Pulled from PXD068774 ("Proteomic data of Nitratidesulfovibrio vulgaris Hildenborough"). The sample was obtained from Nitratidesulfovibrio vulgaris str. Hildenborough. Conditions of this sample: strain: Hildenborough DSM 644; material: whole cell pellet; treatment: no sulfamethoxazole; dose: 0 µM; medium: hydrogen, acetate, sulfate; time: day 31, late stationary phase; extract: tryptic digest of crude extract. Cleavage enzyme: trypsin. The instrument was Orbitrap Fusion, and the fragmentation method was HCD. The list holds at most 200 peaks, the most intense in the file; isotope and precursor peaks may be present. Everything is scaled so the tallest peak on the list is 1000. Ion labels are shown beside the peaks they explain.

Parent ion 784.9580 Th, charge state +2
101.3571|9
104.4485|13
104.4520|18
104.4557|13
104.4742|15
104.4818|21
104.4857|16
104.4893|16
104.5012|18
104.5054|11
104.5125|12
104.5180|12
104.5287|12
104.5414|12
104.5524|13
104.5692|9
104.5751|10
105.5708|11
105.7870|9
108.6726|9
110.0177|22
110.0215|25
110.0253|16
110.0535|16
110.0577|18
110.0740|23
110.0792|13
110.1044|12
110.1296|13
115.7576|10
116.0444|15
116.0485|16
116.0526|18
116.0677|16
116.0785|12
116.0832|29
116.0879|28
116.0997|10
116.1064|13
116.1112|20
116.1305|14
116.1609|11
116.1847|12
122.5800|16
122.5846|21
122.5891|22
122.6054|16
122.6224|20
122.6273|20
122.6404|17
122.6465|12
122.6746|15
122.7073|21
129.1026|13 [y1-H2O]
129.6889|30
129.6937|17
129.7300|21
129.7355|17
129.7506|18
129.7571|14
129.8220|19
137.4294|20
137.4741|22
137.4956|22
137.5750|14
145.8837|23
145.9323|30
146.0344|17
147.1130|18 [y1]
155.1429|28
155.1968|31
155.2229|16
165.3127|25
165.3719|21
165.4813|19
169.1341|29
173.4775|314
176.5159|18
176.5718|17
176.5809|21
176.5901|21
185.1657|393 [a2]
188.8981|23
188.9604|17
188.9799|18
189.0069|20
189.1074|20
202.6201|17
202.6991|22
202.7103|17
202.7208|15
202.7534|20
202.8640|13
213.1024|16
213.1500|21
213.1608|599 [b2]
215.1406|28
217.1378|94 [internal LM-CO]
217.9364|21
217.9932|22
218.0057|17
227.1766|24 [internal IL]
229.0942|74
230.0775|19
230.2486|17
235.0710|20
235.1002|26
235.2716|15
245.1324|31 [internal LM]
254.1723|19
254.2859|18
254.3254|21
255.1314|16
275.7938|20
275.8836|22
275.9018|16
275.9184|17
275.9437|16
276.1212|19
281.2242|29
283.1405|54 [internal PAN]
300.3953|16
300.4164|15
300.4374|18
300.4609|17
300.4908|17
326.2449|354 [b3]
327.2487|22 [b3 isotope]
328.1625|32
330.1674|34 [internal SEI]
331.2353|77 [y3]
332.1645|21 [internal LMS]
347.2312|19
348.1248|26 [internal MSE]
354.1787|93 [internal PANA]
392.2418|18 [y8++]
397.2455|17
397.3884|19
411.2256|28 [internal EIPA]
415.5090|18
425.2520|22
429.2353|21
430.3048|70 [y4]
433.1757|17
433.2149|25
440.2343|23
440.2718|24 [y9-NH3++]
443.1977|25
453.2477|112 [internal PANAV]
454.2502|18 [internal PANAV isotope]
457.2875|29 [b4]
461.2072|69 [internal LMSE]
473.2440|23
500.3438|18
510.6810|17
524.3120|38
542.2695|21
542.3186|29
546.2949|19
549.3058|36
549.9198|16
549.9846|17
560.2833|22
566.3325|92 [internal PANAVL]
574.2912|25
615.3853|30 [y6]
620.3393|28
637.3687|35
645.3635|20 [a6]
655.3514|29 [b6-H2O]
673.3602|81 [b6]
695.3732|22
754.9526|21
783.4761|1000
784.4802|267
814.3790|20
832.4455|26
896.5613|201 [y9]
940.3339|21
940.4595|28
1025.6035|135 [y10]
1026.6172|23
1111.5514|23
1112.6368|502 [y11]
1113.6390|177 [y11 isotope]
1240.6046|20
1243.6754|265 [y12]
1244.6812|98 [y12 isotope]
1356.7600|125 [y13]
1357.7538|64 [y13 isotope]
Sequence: VILMSEIPANAVLAK
Confidence: high
Mods: none
Precursor mass error: +0.4 ppm
Cleavages seen: 10 of 14
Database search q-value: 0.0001
Organism: Nitratidesulfovibrio vulgaris